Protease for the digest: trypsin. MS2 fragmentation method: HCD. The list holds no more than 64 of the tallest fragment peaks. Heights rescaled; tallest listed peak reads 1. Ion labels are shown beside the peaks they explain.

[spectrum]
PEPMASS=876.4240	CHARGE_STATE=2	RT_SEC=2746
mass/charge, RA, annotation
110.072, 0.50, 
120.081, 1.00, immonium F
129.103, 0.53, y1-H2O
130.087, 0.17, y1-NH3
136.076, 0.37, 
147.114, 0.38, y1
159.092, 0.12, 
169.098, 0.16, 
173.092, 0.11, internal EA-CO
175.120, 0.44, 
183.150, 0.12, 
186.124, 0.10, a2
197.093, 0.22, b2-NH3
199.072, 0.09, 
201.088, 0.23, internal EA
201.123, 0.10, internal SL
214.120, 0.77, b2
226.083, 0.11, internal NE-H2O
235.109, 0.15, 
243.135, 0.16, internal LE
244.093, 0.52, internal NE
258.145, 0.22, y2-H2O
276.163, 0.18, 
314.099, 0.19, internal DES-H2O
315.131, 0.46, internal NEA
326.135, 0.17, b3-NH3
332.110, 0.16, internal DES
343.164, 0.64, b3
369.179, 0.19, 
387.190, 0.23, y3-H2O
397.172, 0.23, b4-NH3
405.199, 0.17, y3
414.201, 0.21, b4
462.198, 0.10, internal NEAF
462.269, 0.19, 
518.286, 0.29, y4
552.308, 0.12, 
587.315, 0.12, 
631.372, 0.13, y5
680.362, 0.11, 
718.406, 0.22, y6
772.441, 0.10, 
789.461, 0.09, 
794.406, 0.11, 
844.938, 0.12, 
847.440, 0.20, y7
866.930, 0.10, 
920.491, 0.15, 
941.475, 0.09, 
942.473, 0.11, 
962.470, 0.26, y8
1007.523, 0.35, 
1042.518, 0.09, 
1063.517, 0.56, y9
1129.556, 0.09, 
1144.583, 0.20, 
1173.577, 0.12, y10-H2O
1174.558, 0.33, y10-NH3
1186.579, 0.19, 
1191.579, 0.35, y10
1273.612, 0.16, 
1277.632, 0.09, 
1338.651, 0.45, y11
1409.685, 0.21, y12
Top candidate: VNEAFQTDESLLEEK [secure, 99%]
Mods: none
Chemical formula: C75H118N18O30
Precursor error: +4.2 ppm
Matched intensity: 68%
Observed mass: 1750.833 Da